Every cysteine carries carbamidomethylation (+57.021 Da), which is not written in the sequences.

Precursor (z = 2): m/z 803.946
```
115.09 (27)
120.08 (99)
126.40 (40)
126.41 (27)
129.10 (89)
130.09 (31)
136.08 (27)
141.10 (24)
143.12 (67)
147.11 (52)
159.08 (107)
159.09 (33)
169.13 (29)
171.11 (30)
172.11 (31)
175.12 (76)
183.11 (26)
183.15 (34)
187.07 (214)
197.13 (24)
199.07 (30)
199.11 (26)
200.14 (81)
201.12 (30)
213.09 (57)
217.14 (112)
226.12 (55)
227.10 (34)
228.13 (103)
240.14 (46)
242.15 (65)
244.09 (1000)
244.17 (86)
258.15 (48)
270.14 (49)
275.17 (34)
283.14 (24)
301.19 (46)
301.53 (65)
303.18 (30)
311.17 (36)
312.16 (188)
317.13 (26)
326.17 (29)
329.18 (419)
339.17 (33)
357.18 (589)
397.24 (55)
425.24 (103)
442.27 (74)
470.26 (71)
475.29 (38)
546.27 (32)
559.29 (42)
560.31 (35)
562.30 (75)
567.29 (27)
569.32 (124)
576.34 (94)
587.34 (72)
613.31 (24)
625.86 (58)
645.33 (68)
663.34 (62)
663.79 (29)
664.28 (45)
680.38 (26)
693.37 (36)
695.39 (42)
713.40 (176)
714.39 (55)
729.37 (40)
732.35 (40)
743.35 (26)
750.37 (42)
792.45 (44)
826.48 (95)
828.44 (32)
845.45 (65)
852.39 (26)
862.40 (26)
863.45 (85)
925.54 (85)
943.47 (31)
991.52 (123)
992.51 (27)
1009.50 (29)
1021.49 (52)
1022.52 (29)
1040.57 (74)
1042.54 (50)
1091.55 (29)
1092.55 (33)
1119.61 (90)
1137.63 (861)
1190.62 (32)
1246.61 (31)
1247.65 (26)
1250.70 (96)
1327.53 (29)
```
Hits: {"DAGLLPDVLHTSLQK": "99%"}
Mods: none
Formula: C71H119N19O23
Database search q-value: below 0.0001
From protein: 2,3-bisphosphoglycerate-dependent phosphoglycerate mutase (gpmA, A0ABY6I7I8)
Residues: 49-63
Measured neutral mass: 1605.877 Da
Order taken from the database: D1-A2, S12-L13
Assignments:
- 129.10: y1-H2O
- 130.09: y1-NH3
- 143.12: internal-GL-CO
- 147.11: y1
- 159.08: a2
- 171.11: internal-GL
- 183.11: internal-SL-H2O
- 187.07: b2
- 201.12: internal-SL
- 213.09: internal-PD
- 242.15: internal-LQ
- 244.09: b3
- 258.15: y2-NH3
- 275.17: y2
- 312.16: internal-PDV
- 326.17: internal-LPD
- 329.18: a4
- 339.17: b4-H2O
- 357.18: b4
- 442.27: a5
- 470.26: b5
- 475.29: y4
- 560.31: y10-H2O(2+)
- 562.30: internal-PDVLH
- 569.32: y10(2+)
- 576.34: y5
- 625.86: y11(2+)
- 695.39: y6-H2O
- 713.40: y6
- 826.48: y7
- 925.54: y8
- 1040.57: y9
- 1119.61: y10-H2O
- 1137.63: y10
- 1250.70: y11

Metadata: The sample under study is from Streptomyces peucetius subsp. caesius. Enzyme: trypsin. Which instrument and fragmentation? Q Exactive HF and HCD.